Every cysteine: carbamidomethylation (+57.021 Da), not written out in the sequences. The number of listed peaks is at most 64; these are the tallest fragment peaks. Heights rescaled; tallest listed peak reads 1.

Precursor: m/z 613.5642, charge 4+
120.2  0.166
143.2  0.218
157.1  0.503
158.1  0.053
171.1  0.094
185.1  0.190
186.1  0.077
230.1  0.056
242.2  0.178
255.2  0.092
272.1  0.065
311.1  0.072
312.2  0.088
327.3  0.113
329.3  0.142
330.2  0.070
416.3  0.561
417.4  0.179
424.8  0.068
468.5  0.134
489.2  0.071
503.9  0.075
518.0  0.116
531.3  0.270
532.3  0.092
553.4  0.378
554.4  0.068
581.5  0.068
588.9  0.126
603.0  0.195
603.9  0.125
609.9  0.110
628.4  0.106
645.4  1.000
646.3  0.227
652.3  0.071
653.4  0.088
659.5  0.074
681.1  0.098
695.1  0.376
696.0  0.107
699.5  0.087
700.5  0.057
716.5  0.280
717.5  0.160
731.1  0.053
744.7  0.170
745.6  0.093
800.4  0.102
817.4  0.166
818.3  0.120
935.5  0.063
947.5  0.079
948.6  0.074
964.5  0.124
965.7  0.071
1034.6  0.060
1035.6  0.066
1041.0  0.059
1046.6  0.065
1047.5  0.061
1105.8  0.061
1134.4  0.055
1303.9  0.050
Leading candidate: VGLVEWHPTAANILFSAGYDYK - 0.90
Modified residues: none
Formula: C116H167N27O32
Monoisotopic mass: 2450.2270 Da
Mass error: +0.3 ppm
Matched intensity: 37%
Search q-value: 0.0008
Protein: Coronin-2A (CORO2A, Q92828)
Protein positions: 135-156
Order not fixed by the main ion series: V1-G2, L3-E5, W6-A11, L14-S16, G18-K22
Matched peaks:
120.2: imm(F)
157.1: b2
242.2: a3
581.5: b11^2
588.9: y10^2
628.4: y5-17
645.4: y5
646.3: y5 13C
652.3: y17^3
695.1: b13^2
699.5: y6-17
716.5: y6
717.5: y6 13C
1046.6: y9-17

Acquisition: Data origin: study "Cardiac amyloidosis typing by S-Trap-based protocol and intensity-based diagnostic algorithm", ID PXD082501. The sample analysed here came from Homo sapiens. Digestion enzyme: trypsin. Acquired on Orbitrap Fusion with HCD. Fragment tolerance: 0.5 m/z.